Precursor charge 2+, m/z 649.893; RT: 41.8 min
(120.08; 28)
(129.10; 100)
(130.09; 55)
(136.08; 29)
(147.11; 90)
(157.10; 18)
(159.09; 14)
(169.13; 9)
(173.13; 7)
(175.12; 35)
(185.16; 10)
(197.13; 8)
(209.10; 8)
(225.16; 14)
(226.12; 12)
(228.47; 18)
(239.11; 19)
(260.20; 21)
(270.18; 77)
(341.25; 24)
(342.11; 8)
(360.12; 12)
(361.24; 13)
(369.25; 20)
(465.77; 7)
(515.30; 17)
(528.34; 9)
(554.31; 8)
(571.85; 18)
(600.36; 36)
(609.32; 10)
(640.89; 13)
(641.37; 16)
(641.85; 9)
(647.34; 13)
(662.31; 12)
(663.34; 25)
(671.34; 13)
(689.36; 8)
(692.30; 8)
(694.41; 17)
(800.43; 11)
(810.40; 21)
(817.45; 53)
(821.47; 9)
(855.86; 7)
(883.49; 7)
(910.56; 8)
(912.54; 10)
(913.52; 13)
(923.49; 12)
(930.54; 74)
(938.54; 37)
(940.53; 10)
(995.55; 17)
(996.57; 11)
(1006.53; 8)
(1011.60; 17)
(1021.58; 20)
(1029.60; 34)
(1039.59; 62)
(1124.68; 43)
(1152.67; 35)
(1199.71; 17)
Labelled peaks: 129.10 a2, 130.09 y1-NH3, 147.11 y1, 157.10 b2, 260.20 y2, 270.18 b3, 341.25 a4, 361.24 y3, 369.25 b4, 465.77 y9^2, 515.30 y10^2, 571.85 y11^2, 600.36 y12^2, 640.89 parent-H2O^2, 817.45 y8, 930.54 y9, 938.54 b10, 1011.60 y10-H2O, 1021.58 b11-H2O, 1029.60 y10, 1039.59 b11, 1124.68 y11-H2O, 1152.67 b12, 1199.71 y12
Peptide call: VGLVIGRGGETIK
How sure: 99%
Mods: none; Elemental formula: C57H103N17O17; Theoretical neutral mass: 1297.7718 Da; Share of listed intensity explained: 63%; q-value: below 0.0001; Organism: Homo sapiens; Precursor neutral mass: 1297.771 Da

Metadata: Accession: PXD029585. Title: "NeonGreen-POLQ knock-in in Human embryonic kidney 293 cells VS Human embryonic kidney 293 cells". The sample was sourced from Homo sapiens. Sample details: strain: HEK-293T; material: nuclear extract; extract: mNeonGreen-Trap immunoprecipitation. Digest: trypsin. MS instrument: Orbitrap Exploris 480 | fragmentation: HCD.